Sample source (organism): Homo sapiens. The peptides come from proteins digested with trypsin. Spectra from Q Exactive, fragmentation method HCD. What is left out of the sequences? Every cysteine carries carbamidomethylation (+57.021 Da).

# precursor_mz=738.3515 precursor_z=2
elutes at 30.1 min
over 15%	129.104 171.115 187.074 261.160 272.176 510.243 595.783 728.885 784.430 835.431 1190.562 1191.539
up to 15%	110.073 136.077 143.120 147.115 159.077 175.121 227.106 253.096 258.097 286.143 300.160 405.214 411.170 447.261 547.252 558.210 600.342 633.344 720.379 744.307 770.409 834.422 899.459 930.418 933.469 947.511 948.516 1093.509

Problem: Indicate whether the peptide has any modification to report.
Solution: No reportable modification.

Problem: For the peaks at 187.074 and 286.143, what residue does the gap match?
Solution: The peaks are 99.069 apart, matching valine (V) with residue mass 99.068.

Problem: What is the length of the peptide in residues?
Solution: The peptide has 13 residues.

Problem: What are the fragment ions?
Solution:
mz,ion
147.115,y1 +K
261.160,y3 +GG
447.261,y5 +SV
633.344,y6 +W
770.409,y7 +H
933.469,y8 +Y
1093.509,y9 +C
547.252,y9^2
1190.562,y10 +P
595.783,y10^2
187.074,b2 +DA
286.143,b3 +V
129.104,y1-H2O
159.077,a2
143.120,int AV-CO
171.115,int AV
258.097,int PC
744.307,int PCYHW
110.073,immonium H
136.077,immonium Y

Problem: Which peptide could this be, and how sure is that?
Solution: DAVPCYHWSVGGK [confident]